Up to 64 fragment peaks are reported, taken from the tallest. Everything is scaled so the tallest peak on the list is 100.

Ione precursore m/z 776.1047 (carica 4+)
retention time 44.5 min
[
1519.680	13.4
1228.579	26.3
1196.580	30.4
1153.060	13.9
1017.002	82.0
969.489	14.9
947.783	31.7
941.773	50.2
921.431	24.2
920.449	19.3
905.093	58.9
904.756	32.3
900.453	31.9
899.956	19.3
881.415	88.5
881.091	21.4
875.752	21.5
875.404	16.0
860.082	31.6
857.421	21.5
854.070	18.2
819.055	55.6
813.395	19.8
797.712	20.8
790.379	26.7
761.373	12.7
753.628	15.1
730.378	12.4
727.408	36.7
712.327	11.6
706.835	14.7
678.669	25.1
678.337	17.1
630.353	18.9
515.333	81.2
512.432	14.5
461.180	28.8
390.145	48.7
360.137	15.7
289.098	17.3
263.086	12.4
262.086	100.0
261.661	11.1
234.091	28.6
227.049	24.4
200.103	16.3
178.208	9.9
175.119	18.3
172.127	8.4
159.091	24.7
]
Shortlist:
  TC[Carbamidomethyl]QAWSSM[Oxidation]TPHSHSRTPENYPN[Deamidated]GGLIR [possible]
  TC[Carbamidomethyl]QAW[Oxidation]SSMTPHSHSRTPENYPN[Deamidated]GGLIR [unlikely]
The site of the modification is ambiguous.
Observed mass: 3100.390 Da
Peaks accounted for, assuming the first: [(159.091, "Imm-W"), (175.119, "y1"), (200.103, "internal-QA"), (234.091, "a2"), (262.086, "b2"), (289.098, "internal-C[Carbamidomethyl]Q"), (360.137, "internal-C[Carbamidomethyl]QA"), (390.145, "b3"), (461.180, "b4"), (515.333, "y5"), (630.353, "y6"), (678.337, "y18+++"), (678.669, "y18+++ isotope"), (727.408, "y7"), (819.055, "y22+++"), (881.091, "y23+++"), (899.956, "y16++"), (900.453, "y16++ isotope"), (904.756, "y24+++"), (905.093, "y24+++ isotope"), (1017.002, "y18++")]

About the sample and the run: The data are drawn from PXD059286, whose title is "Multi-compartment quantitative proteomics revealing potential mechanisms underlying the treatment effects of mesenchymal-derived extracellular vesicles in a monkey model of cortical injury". The sample originates from Macaca mulatta. Conditions of this sample: material: depleted plasma; health: cortical injury of primary motor cortex; time: 14 days after injury (before second infusion). Protein cleavage by trypsin. Tandem mass spectra were obtained on Orbitrap Fusion Lumos by means of HCD fragmentation.